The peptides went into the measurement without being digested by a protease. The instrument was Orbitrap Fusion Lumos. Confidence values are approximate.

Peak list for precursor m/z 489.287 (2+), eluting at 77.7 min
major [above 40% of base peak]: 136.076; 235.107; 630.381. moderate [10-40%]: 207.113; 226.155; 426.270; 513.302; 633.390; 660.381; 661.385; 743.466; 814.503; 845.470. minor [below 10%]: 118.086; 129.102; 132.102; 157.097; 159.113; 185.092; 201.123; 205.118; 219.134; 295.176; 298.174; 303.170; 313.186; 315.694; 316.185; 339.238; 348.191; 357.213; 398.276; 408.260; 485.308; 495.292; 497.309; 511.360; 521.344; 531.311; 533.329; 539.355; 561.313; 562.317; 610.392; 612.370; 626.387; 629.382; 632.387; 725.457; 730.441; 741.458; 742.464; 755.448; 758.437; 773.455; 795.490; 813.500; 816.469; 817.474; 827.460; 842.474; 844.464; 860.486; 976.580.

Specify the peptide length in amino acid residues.
It contains 9 residues.

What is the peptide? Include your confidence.
#1 YALPKSLSV (99%)

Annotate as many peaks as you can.
y1 (118.086); Imm-Y (136.076); internal-SL (201.123); y2 (205.118); a2 (207.113); internal-PK (226.155); b2 (235.107); internal-PKS-H2O (295.176); internal-PKS (313.186); y6^2+ (315.694); internal-LPK (339.238); b3 (348.191); internal-LPKS (426.270); internal-PKSLS (513.302); y5 (533.329); y6-H2O (612.370); y6 (630.381); y7-H2O (725.457); y7 (743.466); b7-H2O (755.448); b7 (773.455); y8 (814.503); b8-H2O (842.474); b8 (860.486)
Probably co-isolated: YAIRGVPSL [z=2] - y1 (132.102); y2 (219.134); y3 (316.185); b5 (561.313); b6 (660.381); y7 (741.458); b8 (844.464)